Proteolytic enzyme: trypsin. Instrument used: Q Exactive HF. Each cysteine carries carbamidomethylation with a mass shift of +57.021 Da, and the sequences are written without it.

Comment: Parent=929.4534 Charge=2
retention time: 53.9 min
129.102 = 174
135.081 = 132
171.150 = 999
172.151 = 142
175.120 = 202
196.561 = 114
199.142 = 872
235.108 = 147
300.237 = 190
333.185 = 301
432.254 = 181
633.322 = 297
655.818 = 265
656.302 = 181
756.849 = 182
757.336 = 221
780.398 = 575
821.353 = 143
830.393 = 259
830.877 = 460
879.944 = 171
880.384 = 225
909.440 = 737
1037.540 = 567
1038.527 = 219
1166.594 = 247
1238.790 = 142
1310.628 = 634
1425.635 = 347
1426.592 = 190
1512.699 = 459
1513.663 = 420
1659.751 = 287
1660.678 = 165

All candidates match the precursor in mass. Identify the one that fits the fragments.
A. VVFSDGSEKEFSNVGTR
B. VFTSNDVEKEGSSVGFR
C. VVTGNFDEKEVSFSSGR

A, that is, VVFSDGSEKEFSNVGTR. b and y ions that find a matching peak: 17 for A, 1 for B and 4 for C.

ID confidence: confident
Annotated peaks: 171.150 a2 | 172.151 a2 M+1 | 175.120 y1 | 199.142 b2 | 235.108 internal FS | 333.185 y3 | 432.254 y4 | 633.322 y6 | 655.818 y12++ | 756.849 y14++ | 780.398 y7 | 821.353 b8 | 830.393 y15++ | 909.440 y8 | 1037.540 y9 | 1166.594 y10 | 1310.628 y12 | 1425.635 y13 | 1512.699 y14 | 1659.751 y15